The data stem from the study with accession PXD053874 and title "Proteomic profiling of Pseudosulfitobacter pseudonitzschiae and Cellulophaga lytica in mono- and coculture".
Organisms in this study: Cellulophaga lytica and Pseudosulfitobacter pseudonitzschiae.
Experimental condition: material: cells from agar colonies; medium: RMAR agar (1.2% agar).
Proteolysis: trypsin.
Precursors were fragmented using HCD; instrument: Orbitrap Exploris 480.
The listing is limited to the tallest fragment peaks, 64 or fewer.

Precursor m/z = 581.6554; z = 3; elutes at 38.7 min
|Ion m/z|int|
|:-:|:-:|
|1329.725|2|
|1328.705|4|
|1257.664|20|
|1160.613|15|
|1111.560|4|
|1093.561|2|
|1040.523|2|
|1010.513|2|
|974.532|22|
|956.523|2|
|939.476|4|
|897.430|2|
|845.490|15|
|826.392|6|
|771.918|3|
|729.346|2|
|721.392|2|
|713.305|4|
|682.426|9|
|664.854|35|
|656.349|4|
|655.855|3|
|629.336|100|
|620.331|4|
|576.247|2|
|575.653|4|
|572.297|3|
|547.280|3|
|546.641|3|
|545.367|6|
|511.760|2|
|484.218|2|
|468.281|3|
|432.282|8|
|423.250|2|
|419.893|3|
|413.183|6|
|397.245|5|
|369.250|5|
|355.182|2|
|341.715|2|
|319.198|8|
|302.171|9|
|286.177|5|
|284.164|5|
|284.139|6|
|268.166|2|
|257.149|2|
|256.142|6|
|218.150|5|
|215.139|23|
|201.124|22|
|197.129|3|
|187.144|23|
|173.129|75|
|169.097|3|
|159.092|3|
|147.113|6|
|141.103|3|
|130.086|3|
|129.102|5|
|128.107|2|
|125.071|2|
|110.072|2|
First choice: SLTLAPWEYHILTAK 99%
Chemical formula: C83H127N19O22
Precursor mass error: +2.3 ppm
Cleavages seen: 13 of 14
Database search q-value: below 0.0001
Protein: Alpha amylase catalytic region (Celly_2422, F0RHH3)
Protein's organism: Cellulophaga lytica
Measured neutral mass: 1741.944 Da
Order not fixed by the main ion series: S1-L2
Annotation: y10++ 629.336, a2+ 173.129, y11++ 664.854, internal LT 215.139, internal LT-CO 187.144, b2+ 201.124, y8+ 974.532, y10+ 1257.664, y9+ 1160.613, y7+ 845.490, y6+ 682.426, b3+ 302.171, y4+ 432.282, y3+ 319.198, internal PW-CO 256.142, internal PW 284.139, y5+ 545.367, internal PWE 413.183, internal PWEYHI 826.392, y1+ 147.113, internal TLA 286.177, y1-H2O+ 129.102, y2+ 218.150, b4-H2O+ 397.245, b3-H2O+ 284.164, y10-H2O++ 620.331, p-H2O+++ 575.653, y11+ 1328.705, internal PWEYH 713.305, y9-NH3++ 572.297, internal AP-CO 141.103, y11-H2O++ 655.855, b5-H2O+ 468.281, y13++ 771.918, y1-NH3+ 130.086, imm W 159.092, internal LT-H2O 197.129, internal AP 169.097, internal APWE 484.218, y6++ 341.715, y7++ 423.250, imm H 110.072, internal PWEY 576.247, y8-H2O+ 956.523, internal TLA-H2O 268.166, y12++ 721.392